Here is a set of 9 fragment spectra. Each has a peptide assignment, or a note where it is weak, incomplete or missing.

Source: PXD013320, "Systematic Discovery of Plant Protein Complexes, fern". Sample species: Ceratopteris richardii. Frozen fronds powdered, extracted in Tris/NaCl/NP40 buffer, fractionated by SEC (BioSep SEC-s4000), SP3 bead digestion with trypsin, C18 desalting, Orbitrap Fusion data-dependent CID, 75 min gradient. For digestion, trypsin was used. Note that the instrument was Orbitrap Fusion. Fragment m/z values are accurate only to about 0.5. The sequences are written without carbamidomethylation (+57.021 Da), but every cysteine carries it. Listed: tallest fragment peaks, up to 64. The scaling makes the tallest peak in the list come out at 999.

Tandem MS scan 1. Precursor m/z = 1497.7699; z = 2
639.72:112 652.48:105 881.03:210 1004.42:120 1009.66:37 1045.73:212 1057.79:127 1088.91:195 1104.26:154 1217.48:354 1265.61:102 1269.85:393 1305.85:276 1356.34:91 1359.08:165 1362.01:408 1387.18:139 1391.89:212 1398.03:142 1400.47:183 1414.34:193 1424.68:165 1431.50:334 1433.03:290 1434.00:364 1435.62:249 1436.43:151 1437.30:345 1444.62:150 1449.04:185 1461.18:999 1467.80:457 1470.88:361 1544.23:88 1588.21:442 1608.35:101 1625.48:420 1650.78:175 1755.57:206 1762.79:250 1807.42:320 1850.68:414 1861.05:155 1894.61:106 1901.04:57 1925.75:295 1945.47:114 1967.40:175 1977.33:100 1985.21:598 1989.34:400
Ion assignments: none made
Best hit: unidentified

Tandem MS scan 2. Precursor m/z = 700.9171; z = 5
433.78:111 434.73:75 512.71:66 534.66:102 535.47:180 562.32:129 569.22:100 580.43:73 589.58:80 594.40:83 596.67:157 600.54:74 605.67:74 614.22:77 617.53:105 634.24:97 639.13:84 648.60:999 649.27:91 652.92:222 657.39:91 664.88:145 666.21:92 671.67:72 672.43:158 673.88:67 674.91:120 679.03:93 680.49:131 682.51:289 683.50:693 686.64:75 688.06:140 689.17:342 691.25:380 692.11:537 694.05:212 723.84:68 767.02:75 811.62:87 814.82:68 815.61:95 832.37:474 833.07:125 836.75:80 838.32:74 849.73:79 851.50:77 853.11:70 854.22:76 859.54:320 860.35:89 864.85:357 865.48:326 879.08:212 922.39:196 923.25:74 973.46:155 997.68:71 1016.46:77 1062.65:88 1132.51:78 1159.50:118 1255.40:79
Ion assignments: none made
Best hit: none found

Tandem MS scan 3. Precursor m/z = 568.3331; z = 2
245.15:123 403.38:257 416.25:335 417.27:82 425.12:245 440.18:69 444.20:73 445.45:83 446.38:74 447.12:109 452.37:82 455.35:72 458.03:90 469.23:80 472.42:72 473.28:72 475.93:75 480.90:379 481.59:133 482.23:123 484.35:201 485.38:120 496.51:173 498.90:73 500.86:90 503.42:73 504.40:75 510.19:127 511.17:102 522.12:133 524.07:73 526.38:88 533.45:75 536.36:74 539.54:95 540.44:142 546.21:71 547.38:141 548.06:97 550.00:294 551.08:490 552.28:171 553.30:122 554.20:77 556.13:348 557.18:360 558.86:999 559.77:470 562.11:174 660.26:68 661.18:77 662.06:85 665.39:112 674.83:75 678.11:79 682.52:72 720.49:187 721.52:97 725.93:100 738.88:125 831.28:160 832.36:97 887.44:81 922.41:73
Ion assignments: none made
Best hit: unidentified

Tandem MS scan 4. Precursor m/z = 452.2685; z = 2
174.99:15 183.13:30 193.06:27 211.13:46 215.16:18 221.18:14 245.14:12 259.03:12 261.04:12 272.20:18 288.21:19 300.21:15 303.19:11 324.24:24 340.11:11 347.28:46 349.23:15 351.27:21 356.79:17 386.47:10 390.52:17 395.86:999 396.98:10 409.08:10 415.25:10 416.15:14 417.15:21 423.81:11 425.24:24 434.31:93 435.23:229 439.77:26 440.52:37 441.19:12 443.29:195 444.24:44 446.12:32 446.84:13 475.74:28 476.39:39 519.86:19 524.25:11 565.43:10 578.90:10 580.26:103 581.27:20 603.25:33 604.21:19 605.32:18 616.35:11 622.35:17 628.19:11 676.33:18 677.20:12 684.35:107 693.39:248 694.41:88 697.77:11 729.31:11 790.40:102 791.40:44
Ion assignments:
395.86 → y6++
693.39 → y5
435.23 → b4-H2O
443.29 → parent-H2O++
580.26 → y4
790.40 → y6
434.31 → y3-NH3
694.41 → y5 isotope
347.28 → y5++
211.13 → b2
791.40 → y6 isotope
183.13 → a2
193.06 → b2-H2O
324.24 → b3
425.24 → a4
581.27 → y4 isotope
Best hit: LPLEYLR
Chance of being right: 70%
Competing matches: nothing close

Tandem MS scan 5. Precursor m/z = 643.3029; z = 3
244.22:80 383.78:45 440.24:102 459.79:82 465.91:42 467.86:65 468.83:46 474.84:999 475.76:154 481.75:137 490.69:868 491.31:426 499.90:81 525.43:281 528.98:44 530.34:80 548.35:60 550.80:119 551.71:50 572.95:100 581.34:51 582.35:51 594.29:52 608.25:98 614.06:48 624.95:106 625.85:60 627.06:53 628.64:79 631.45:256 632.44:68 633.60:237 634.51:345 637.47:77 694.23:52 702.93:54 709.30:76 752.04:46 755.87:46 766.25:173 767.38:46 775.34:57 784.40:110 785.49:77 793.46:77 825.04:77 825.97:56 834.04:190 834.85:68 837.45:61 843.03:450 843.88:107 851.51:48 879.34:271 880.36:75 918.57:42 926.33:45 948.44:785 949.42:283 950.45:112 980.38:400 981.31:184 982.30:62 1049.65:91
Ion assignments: none made
Best hit: not identified

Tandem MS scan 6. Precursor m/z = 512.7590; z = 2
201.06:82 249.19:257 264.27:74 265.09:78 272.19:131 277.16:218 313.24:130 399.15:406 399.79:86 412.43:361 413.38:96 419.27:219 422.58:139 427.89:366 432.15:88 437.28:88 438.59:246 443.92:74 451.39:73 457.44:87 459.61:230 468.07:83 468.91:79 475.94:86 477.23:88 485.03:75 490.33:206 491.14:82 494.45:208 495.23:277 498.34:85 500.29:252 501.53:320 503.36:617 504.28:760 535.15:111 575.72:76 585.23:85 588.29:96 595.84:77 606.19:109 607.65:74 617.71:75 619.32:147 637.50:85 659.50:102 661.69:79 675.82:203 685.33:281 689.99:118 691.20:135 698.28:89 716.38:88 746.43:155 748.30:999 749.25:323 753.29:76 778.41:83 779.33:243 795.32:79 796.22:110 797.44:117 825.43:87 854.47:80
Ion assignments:
748.30 → y6
503.36 → parent-H2O++
749.25 → y6 isotope
249.19 → a2
419.27 → y3
277.16 → b2
490.33 → y4
619.32 → y5
272.19 → y2
535.15 → b4
606.19 → b5
588.29 → b5-H2O
491.14 → y4 isotope
753.29 → b6
Best hit: YIEEAFPR
Chance of being right: 85%
Competing matches: nothing close
Calculated mass: 1023.5025 Da
Precursor error: +0.9 ppm
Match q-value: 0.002

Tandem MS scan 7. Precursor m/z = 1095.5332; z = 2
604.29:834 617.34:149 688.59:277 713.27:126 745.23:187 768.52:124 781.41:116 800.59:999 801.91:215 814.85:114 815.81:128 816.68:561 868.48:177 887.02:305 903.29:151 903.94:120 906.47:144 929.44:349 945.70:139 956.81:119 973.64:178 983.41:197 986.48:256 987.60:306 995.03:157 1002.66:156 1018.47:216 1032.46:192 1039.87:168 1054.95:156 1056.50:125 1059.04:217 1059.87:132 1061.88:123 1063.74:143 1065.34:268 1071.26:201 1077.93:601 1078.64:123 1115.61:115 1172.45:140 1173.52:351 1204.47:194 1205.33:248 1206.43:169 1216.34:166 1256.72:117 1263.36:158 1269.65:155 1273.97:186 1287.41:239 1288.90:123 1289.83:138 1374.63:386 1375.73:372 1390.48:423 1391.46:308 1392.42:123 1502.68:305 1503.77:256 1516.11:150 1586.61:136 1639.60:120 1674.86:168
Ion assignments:
1374.63 → y13
1375.73 → y13 isotope
1502.68 → y14
1503.77 → y14 isotope
986.48 → y9
1204.47 → b13
903.29 → b10
1115.61 → y10
Best hit: ASNGLSGTQSATEAAQKPEQSK
Chance of being right: 60%
Competing matches: nothing close

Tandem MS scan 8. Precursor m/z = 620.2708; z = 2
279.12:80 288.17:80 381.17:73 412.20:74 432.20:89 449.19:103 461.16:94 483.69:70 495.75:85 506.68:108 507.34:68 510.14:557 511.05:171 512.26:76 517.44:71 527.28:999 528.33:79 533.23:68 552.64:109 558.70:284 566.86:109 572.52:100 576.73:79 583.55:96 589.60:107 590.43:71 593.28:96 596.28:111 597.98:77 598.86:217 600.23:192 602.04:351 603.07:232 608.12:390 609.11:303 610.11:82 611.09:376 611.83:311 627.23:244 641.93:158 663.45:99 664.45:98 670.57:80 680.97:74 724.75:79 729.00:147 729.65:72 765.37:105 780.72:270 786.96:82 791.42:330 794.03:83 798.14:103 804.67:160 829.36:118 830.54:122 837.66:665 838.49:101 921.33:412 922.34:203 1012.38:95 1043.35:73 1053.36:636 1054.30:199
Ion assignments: none made
Best hit: unknown

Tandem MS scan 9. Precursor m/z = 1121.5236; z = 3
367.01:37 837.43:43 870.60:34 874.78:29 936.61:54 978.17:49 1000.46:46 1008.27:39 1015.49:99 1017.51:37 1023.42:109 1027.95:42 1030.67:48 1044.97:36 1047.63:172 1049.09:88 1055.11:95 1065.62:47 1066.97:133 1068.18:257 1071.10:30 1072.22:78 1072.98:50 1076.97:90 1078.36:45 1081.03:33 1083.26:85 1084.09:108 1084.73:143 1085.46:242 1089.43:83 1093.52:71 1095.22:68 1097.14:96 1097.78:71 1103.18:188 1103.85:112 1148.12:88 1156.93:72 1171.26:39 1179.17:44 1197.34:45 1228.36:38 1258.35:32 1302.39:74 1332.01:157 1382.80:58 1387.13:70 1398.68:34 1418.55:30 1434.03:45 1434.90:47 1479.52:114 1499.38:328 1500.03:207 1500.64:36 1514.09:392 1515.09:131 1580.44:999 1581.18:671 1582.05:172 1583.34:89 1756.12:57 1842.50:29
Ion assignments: none made
Best hit: no peptide assigned